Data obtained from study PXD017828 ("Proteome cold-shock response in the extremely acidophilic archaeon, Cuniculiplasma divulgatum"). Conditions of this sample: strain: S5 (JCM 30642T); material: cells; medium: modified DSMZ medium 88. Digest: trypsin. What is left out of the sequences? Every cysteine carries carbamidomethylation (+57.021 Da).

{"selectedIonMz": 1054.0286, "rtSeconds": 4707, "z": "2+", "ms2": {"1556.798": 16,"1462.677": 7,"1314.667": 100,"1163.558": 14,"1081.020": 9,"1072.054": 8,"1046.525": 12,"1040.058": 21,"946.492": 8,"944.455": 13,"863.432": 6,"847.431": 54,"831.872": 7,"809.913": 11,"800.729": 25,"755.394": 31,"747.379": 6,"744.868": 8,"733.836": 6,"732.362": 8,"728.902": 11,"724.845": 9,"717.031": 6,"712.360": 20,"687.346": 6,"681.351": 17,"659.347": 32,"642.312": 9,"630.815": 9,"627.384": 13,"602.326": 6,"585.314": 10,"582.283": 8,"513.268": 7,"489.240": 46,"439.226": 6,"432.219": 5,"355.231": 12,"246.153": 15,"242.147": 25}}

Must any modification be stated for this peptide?
No, nothing to report.

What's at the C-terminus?
R, that is, arginine.

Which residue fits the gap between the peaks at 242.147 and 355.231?
Peak-to-peak difference 113.084; matches leucine or isoleucine (L/I), residue mass 113.084.

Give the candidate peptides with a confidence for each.
IQLIDDFVGCVTSGLGADAR (99%)

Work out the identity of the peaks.
y(2) 246.153 | y(4) 432.219 | y(5) 489.240 | y(6) 602.326 | y(7) 659.347 | y(9) 847.431 | y(10) 946.492 | y(12) 1163.558 | y(12)++ 582.283 | b(2) 242.147 | b(3) 355.231 | y(7)-NH3 642.312 | b(6)-NH3 681.351